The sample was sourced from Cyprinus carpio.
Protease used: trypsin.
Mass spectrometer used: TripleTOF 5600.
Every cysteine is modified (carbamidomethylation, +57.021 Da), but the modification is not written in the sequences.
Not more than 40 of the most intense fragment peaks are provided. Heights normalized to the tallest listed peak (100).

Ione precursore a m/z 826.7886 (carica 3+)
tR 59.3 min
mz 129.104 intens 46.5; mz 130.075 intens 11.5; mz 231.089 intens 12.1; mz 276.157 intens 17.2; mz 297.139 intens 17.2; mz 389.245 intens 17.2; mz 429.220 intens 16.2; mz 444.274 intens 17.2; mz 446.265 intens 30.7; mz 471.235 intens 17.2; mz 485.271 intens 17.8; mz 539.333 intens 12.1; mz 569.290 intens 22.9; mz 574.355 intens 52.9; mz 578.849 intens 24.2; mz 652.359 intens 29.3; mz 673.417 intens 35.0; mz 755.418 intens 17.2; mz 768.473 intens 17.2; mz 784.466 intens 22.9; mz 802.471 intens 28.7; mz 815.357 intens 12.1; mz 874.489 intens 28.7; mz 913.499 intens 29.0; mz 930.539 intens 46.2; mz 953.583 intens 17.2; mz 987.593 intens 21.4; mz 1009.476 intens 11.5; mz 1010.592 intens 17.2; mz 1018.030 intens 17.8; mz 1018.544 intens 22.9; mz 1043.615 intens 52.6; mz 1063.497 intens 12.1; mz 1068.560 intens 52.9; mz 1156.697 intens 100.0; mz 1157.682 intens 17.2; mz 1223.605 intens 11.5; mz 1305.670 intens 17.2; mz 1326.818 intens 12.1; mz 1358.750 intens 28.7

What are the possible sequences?
#1 TLKTEYNSTNAVLLQEVKGLEK: 0.99

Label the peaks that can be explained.
276.157  y2
389.245  y3
446.265  y4
574.355  y5
673.417  y6
802.471  y7
930.539  y8
1043.615  y9
1156.697  y10
578.849  y10^2
1326.818  y12
1018.030  y18^2
1068.560  y19^2
755.418  y20^3
444.274  b4
1223.605  b11
129.104  y1-H2O
784.466  y7-H2O
913.499  y8-NH3
485.271  int QEVK